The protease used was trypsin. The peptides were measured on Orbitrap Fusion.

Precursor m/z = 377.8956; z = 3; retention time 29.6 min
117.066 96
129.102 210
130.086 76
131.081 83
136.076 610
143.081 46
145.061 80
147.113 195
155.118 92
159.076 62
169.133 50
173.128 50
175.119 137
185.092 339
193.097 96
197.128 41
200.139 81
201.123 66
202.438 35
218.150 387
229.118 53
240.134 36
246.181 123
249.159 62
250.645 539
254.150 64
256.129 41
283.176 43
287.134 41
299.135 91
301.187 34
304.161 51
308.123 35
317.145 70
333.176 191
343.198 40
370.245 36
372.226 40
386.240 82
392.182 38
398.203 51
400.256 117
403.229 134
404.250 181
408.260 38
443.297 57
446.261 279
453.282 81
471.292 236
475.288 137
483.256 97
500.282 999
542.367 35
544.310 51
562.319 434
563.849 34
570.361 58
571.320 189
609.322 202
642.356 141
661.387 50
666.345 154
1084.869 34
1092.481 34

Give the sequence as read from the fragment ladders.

For precursor m/z 377.8956 and charge 3+: neutral mass 1130.665 Da.

With water plus a proton (19.018) as the starting point, the y ladder from the C-terminus reads:
y1 147.113: +128.095 = K
y2 246.181: +99.068 = V
y4 404.250: +158.069 = a gap that fits A + S, or G + T (order open)
y5 475.288: +71.038 = A
y6 562.319: +87.031 = S
y7 661.387: +99.068 = V
Subtract the last y ion from the whole peptide (MH+): 470.29 = a gap of unknown composition

b ladder from the N-terminus, baseline proton = 1.007:
b2 200.139: +199.132 = a gap that fits A + K (order open)
b3 301.187: +101.048 = T
b4 400.256: +99.069 = V
b5 471.292: +71.036 = A
b6 570.361: +99.069 = V

From these steps alone: {199.132}TVAVSA{158.069}VK.

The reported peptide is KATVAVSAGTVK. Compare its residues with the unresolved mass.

199.132: KA, 199.132 by calculation
158.069: GT, 158.069 by calculation
The whole peptide comes to 1130.666 Da, against 1130.665 measured.

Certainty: very strong, 99%
Ion assignments:
y1-H2O	129.102
y1-NH3	130.086
y1	147.113
b2	200.139
y2	246.181
b3-H2O	283.176
b3	301.187
internal SAGT	317.145
internal ATVA	343.198
y4-H2O	386.240
b4	400.256
y4	404.250
a5	443.297
b5-H2O	453.282
b5	471.292
y5	475.288
a6	542.367
y6-H2O	544.310
y6	562.319
b6	570.361
y7	661.387